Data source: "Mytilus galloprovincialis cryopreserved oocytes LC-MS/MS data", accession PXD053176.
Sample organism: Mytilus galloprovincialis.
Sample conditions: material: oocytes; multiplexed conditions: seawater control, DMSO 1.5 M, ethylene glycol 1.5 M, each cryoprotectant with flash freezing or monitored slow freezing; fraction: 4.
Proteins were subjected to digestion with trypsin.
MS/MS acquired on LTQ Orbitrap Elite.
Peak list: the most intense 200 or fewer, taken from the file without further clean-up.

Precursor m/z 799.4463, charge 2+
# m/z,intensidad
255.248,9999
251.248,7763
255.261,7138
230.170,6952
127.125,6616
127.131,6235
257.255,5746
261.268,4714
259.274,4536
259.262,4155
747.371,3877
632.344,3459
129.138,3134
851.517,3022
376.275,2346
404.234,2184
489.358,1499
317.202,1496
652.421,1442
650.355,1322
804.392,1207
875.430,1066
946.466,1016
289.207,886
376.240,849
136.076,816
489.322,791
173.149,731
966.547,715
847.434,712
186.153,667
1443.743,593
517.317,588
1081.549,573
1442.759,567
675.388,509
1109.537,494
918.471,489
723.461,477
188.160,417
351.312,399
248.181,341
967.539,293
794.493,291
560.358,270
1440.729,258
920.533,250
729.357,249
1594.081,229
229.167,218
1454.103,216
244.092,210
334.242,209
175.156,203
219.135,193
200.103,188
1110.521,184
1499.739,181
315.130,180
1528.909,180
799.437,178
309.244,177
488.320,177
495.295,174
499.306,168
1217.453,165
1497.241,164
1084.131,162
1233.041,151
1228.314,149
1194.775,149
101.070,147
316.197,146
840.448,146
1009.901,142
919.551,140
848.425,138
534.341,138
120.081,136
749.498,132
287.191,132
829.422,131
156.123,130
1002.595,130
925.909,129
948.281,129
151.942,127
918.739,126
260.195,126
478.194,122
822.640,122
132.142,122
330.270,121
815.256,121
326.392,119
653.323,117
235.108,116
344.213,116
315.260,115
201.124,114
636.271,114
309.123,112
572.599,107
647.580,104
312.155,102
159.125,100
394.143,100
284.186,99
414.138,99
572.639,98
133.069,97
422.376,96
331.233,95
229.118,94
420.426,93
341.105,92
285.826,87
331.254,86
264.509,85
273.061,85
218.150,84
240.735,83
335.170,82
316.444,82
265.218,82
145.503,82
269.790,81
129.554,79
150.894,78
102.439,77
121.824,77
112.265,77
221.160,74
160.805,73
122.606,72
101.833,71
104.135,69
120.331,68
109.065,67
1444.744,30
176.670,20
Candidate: (+229.16)-SSLDN(+0.98)GAAYLK(+229.16) (secure, 99%)
Molecular formula: C65[13C]8H118N14[15N]2O23; Calculated mass: 1596.8765 Da; Precursor error: +1.0 ppm; Backbone bonds with an ion: 10 of 10; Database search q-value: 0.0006; Observed mass: 1596.878 Da; Residues whose order the peaks leave open: none
Interpreted peaks:
- tag ion, 230.170
- reporter ion, 127.125
- reporter ion, 127.131
- b5, 747.371
- b4, 632.344
- reporter ion, 129.138
- y6, 851.517
- y1, 376.275
- b2, 404.234
- y2, 489.358
- b1, 317.202
- y3, 652.421
- b6, 804.392
- b7, 875.430
- b8, 946.466
- a1, 289.207
- a2, 376.240
- imm. Y, 136.076
- a3, 489.322
- y7, 966.547
- a7, 847.434
- b3, 517.317
- b9, 1109.537
- a8, 918.471
- y4, 723.461
- y5, 794.493
- b5-H2O, 729.357
- int. N(+0.98)GA, 244.092
- int. GAA, 200.103
- int. N(+0.98)GAA, 315.130
- b3-H2O, 499.306